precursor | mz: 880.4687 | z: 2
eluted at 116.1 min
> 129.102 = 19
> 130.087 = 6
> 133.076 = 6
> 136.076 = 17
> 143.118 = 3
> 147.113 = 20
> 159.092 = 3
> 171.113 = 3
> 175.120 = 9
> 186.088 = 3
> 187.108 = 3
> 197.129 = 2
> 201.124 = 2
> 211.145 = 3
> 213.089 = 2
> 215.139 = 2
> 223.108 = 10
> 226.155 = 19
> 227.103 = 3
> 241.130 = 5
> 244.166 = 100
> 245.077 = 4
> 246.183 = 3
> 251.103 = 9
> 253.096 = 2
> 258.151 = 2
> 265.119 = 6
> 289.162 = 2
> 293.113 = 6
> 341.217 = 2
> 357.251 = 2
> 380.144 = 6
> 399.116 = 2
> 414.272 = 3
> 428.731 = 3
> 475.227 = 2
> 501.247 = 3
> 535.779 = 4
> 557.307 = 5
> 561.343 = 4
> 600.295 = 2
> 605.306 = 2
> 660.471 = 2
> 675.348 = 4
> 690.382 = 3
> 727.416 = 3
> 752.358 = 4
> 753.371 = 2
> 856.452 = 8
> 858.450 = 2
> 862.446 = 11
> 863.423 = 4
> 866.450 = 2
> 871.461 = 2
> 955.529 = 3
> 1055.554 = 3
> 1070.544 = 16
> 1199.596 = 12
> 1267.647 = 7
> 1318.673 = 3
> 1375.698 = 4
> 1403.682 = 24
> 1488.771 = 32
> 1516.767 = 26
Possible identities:
1. TRVAEGLEVDEFGLPK (99%)
Chemical formula: C78H126N20O26
Share of listed intensity explained: 67%
Cleavages seen: 10 of 15
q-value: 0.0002
Source protein: Charged multivesicular body protein 5 (vps-60, O16458)
Position in protein: 199-214
Measured neutral mass: 1758.923 Da
Marked peaks: 147.113 is y1+, 244.166 is y2+, 357.251 is y3+, 414.272 is y4+, 561.343 is y5+, 690.382 is y6+, 557.307 is b5+, 727.416 is b7+, 856.452 is b8+, 428.731 is b8++, 955.529 is b9+, 1070.544 is b10+, 535.779 is b10++, 1199.596 is b11+, 600.295 is b11++, 1403.682 is b13+, 1516.767 is b14+, 129.102 is y1-H2O+, 130.087 is y1-NH3+, 226.155 is y2-H2O+, 241.130 is b2-NH3+, 1488.771 is a14+, 871.461 is precursor-H2O++, 143.118 is int VA-CO, 171.113 is int VA, 211.145 is int LP, 245.077 is int DE

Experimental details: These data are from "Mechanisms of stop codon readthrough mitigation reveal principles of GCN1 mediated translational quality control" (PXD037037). The study's record names Caenorhabditis elegans and Homo sapiens. Cleavage enzyme: trypsin. Instrument = Q Exactive HF; fragmentation = HCD.